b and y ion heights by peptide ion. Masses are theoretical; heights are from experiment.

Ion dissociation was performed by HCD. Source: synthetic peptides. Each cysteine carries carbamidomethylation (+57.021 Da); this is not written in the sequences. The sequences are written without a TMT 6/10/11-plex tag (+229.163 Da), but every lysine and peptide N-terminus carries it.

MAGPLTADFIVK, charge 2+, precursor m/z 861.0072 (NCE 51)
361.21 100 [b_1]
376.28 32 [y_1]
432.25 53 [b_2]
475.34 15 [y_2]
489.27 67 [b_3]
586.32 8 [b_4]
588.43 3 [y_3]
699.41 12 [b_5]
735.50 3 [y_4]
800.45 4 [b_6]
871.49 1 [b_7]
986.52 9 [b_8]

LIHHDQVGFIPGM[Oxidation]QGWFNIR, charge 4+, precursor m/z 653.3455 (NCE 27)
175.12 5 [y_1]
288.20 3 [y_2]
365.73 1 [b_4^2]
377.22 1 [b_8^3]
402.25 8 [y_3]
423.25 4 [b_5^2]
456.34 1 [b_2]
460.74 2 [y_7^2]
487.27 8 [b_6^2]
534.26 4 [y_8^2]
536.81 13 [b_7^2]
549.31 24 [y_4]
565.32 28 [b_8^2]
593.40 3 [b_3]
611.30 49 [y_10^2]
626.00 9 [b_15^3]
638.85 100 [b_9^2]
688.02 2 [b_16^3]
695.40 95 [b_10^2]
730.46 1 [b_4]
735.39 15 [y_5]
772.43 19 [b_12^2]
792.42 29 [y_6]
845.48 1 [b_5]
845.95 6 [b_13^2]
909.98 1 [b_14^2]
920.47 17 [y_7]
938.49 3 [b_15^2]
1067.51 1 [y_8]
1124.53 4 [y_9]
1221.58 3 [y_10]
1389.78 2 [b_10]

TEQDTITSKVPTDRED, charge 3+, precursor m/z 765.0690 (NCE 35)
331.22 20 [b_1]
419.19 100 [y_3]
460.26 30 [b_2]
588.32 10 [b_3]
638.34 10 [y_9^2]
688.86 20 [y_10^2]
703.35 70 [b_4]
731.91 70 [b_9^2]
732.32 60 [y_6]
781.45 70 [b_10^2]
795.93 70 [y_12^2]
804.39 30 [b_5]
831.38 20 [y_7]
917.48 20 [b_6]
938.01 30 [b_13^2]

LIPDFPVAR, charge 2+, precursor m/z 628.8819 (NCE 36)
175.12 18 [y_1]
246.16 1 [y_2]
343.25 39 [b_1]
442.28 6 [y_4]
456.34 35 [b_2]
589.35 100 [y_5]
668.42 52 [b_4]
704.37 2 [y_6]
801.43 36 [y_7]
815.49 27 [b_5]
912.54 2 [b_6]
914.51 15 [y_8]
1011.61 4 [b_7]
1082.64 5 [b_8]

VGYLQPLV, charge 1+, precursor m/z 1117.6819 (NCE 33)
231.17 4 [y_2]
328.22 9 [y_3]
329.24 16 [b_1]
386.26 15 [b_2]
456.28 2 [y_4]
549.32 54 [b_3]
662.41 59 [b_4]
790.47 100 [b_5]
887.52 3 [b_6]
1000.60 8 [b_7]

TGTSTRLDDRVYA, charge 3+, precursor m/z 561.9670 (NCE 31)
531.29 100 [b_8^2]
588.81 67 [b_9^2]
623.31 33 [y_5]

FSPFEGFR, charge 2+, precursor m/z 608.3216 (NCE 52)
175.12 100 [y_1]
322.19 5 [y_2]
328.16 1 [y_5^2]
377.24 52 [b_1]
379.21 31 [y_3]
464.27 77 [b_2]
508.25 4 [y_4]
561.32 2 [b_3]
655.32 2 [y_5]
708.39 6 [b_4]
752.37 4 [y_6]
837.43 2 [b_5]
839.40 2 [y_7]

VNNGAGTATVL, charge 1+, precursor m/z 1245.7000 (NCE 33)
329.24 62 [b_1]
443.28 49 [b_2]
557.32 61 [b_3]
614.35 60 [b_4]
685.38 88 [b_5]
742.40 48 [b_6]
843.45 84 [b_7]
914.49 78 [b_8]
1015.54 100 [b_9]
1114.61 74 [b_10]

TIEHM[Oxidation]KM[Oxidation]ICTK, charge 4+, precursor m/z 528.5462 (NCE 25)
355.71 57 [b_4^2]
376.28 14 [y_1]
405.57 29 [b_6^3]
429.22 43 [b_5^2]
454.58 43 [b_7^3]
477.32 43 [y_2]
492.28 86 [b_8^3]
545.62 29 [b_9^3]
573.34 43 [b_3]
627.87 43 [y_6^2]
637.35 100 [y_3]
701.39 29 [y_7^2]
710.40 14 [b_4]
750.44 29 [y_4]

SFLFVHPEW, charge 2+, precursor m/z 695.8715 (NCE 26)
205.10 2 [y_1]
334.14 4 [y_2]
431.19 80 [y_3]
464.27 2 [b_2]
480.78 23 [b_6^2]
529.31 3 [b_7^2]
568.25 8 [y_4]
577.35 7 [b_3]
593.83 44 [b_8^2]
667.32 2 [y_5]
724.42 22 [b_4]
814.39 1 [y_6]
823.49 71 [b_5]
960.55 100 [b_6]

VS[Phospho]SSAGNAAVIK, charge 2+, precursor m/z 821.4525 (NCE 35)
329.24 50 [b_1]
376.28 100 [y_1]
489.36 56 [y_2]
496.24 5 [b_2]
583.27 2 [b_3]
588.43 27 [y_3]
659.47 19 [y_4]
670.30 1 [b_4]
730.50 11 [y_5]
741.34 2 [b_5]
798.36 3 [b_6]
844.55 6 [y_6]
901.57 12 [y_7]
912.40 4 [b_7]
972.60 8 [y_8]
983.44 3 [b_8]
1054.48 4 [b_9]
1059.64 5 [y_9]
1146.67 8 [y_10]
1153.55 2 [b_10]
1266.63 2 [b_11]